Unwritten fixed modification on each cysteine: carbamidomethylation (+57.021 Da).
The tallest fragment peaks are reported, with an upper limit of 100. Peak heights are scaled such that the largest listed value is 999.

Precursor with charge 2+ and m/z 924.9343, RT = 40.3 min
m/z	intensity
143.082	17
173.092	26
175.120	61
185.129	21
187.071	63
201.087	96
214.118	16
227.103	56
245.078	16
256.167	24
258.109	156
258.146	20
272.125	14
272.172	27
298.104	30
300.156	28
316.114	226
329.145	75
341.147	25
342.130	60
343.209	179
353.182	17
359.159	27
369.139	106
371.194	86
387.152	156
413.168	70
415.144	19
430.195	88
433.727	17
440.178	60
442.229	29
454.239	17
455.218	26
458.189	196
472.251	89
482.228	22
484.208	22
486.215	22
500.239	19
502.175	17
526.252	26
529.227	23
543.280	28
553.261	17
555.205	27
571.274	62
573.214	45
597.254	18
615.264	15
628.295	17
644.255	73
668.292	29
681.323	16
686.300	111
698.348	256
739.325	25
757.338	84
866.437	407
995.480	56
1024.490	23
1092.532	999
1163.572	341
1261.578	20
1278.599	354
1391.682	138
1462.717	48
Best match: AEDAALDAPEPAPEEPAR
Assignment confidence: secure
PTMs: none
Formula: C78H121N21O31
Calculated monoisotopic mass: 1847.8537 Da
Precursor mass error: +0.2 ppm
Explained intensity: 87%
Bond coverage: 13 of 17
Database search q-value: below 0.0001
Source protein: DUF177 domain-containing protein (Pden_1895, A1B396)
Position in protein: 141-158
Precursor neutral mass: 1847.854 Da
Matched peaks: [(175.120, "y1"), (343.209, "y3"), (472.251, "y4"), (698.348, "y6"), (866.437, "y8"), (995.480, "y9"), (1092.532, "y10"), (1163.572, "y11"), (1278.599, "y12"), (1391.682, "y13"), (1462.717, "y14"), (201.087, "b2"), (316.114, "b3"), (387.152, "b4"), (458.189, "b5"), (571.274, "b6"), (686.300, "b7"), (757.338, "b8"), (454.239, "y4-H2O"), (681.323, "y6-NH3"), (1261.578, "y12-NH3"), (298.104, "b3-H2O"), (369.139, "b4-H2O"), (440.178, "b5-H2O"), (553.261, "b6-H2O"), (668.292, "b7-H2O"), (739.325, "b8-H2O"), (173.092, "a2"), (359.159, "a4"), (430.195, "a5"), (543.280, "a6"), (143.082, "internal AA"), (185.129, "internal AL"), (187.071, "internal DA"), (227.103, "internal PE"), (245.078, "internal ED"), (256.167, "internal AAL"), (258.109, "internal DAA"), (300.156, "internal ALD"), (371.194, "internal DAAL"), (413.168, "internal DAPE")]

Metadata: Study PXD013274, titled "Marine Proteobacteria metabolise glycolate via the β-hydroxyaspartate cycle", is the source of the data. The biological material was derived from Paracoccus denitrificans PD1222. Sample details: strain: PD1222; material: cells; time: mid-exponential phase; extract: SDS lysate, tryptic peptides (SP3). Peptides were generated by digestion with trypsin. MS instrument: Q Exactive.